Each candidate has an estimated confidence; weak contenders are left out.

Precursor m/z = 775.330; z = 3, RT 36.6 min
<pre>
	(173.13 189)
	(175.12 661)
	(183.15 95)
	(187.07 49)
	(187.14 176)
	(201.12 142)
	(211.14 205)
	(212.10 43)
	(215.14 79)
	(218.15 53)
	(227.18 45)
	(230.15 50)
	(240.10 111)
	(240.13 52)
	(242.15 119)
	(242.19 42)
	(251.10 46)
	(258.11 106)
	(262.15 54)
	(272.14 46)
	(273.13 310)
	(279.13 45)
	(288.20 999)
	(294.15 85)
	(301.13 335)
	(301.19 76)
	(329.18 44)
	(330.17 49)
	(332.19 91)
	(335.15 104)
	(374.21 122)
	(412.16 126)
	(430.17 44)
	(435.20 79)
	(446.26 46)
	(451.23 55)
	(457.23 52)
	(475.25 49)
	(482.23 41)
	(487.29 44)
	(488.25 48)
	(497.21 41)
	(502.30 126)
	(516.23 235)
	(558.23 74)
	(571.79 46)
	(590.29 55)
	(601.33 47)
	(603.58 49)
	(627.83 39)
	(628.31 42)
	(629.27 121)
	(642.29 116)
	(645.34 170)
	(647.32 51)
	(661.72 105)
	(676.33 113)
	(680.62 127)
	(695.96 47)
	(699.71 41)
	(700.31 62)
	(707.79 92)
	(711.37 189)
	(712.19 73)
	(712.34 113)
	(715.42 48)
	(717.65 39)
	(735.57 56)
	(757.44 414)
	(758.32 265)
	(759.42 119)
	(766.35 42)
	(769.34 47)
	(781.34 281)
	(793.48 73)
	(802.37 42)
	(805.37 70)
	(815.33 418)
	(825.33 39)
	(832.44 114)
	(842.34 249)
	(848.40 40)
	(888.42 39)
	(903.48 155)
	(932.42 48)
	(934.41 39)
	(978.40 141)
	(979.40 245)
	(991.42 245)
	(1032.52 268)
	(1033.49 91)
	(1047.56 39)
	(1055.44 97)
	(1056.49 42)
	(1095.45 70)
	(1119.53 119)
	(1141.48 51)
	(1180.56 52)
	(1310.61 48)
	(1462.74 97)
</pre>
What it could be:
#1 HYEQAADYYKGEESNSSAM(+15.99)K - 0.90
Mods: oxidation on M19 | Calculated monoisotopic mass: 2322.9699 Da | Backbone bonds with an ion: 9 of 19 | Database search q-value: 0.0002 | Protein's organism: Schistosoma mansoni | Order not shown by the fragments: H1-Y2, Y9-K10, G11-A18, M19-K20
Labelled peaks:
294.15 → y2
1055.44 → y10
301.13 → b2
430.17 → b3
558.23 → b4
629.27 → b5
700.31 → b6
815.33 → b7
978.40 → b8
230.15 → y2-64
301.19 → y3-64
435.20 → y4-17
475.25 → y5-64
676.33 → y7-64
805.37 → y8-64
934.41 → y9-64
1119.53 → y11-64
412.16 → b3-18
273.13 → a2
769.34 → prec-18^3+

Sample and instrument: The sample was sourced from Schistosoma mansoni. The sample: material: male posterior third (back end); time: adult, 45 days after mouse infection; sex: male. Peptides were produced with trypsin as the protease.